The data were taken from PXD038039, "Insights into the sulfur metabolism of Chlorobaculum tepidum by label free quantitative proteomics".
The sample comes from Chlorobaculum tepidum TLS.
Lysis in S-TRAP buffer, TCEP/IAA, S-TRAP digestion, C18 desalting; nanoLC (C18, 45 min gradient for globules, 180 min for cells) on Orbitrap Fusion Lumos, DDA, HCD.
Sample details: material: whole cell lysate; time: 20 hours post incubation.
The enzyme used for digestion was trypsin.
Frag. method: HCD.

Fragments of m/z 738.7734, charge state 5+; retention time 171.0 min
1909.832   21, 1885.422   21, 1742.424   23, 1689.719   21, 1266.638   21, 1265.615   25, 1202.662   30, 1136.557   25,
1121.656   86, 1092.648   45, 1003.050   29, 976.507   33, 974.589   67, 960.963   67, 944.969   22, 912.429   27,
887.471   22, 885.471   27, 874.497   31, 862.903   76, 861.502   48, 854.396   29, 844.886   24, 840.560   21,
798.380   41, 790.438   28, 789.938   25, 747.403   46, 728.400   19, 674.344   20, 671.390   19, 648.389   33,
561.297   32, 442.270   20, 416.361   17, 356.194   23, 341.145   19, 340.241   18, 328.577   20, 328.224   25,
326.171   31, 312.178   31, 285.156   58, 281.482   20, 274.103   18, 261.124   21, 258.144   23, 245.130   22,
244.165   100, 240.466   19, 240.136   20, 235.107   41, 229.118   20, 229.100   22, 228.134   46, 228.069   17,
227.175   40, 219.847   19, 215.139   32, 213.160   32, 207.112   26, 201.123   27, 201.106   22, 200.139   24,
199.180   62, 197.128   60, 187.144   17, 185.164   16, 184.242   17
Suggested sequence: LAGYKDVKPMVFSGLYPVESNEFEDLRESLEK
Certainty: 90%
Not ruled out: n/a
Chemical formula: C167H257N39O53S
Monoisotopic mass: 3688.8335 Da
Explained intensity: 19%
Cleavages seen: 7 of 31
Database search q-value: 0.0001
Measured neutral mass: 3688.831 Da
Fragment matches: 874.497 = y7; 798.380 = y13 2+; 862.903 = y14 2+; 912.429 = y15 2+; 960.963 = y16 2+; 747.403 = b7; 1202.662 = b11; 885.471 = b16 2+; 258.144 = y2-H2O; 854.396 = y14-NH3 2+